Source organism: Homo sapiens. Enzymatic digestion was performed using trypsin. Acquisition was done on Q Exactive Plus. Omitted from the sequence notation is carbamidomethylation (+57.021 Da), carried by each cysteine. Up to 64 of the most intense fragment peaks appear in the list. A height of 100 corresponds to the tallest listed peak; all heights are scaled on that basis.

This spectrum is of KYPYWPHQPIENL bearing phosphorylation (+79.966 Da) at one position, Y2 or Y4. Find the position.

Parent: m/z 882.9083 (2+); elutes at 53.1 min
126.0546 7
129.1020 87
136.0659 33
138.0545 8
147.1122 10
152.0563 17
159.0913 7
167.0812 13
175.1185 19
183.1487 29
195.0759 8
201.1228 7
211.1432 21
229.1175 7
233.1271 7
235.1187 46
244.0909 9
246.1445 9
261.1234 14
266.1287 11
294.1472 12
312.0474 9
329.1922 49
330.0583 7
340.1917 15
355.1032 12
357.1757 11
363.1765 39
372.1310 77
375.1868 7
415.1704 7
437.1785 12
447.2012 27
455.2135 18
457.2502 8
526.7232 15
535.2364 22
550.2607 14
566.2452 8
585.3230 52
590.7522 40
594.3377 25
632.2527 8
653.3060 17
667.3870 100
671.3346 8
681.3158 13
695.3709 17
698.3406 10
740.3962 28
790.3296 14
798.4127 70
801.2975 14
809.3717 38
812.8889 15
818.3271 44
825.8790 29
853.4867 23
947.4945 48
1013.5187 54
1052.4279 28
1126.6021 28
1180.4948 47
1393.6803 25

The modification is on Y2: KY[+79.9663]PYWPHQPIENL. The observation of b2 at 372.1310 and y11 at 1393.6803 is consistent with Y2 and inconsistent with Y4.

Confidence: 99%
Annotated peaks: imm W = 159.0913, y2-NH3 = 229.1175, y2 = 246.1445, b2-NH3 = 355.1032, y3-H2O = 357.1757, internal PHQ = 363.1765, b2 = 372.1310, y3 = 375.1868, internal PYW = 447.2012, b7^2 = 526.7232, y5 = 585.3230, b8^2 = 590.7522, b4 = 632.2527, internal PYWPH = 681.3158, y6-H2O = 695.3709, a5 = 790.3296, b5-NH3 = 801.2975, internal PYWPHQ = 809.3717, b5 = 818.3271, y8 = 947.4945, b7 = 1052.4279, b8 = 1180.4948, y11 = 1393.6803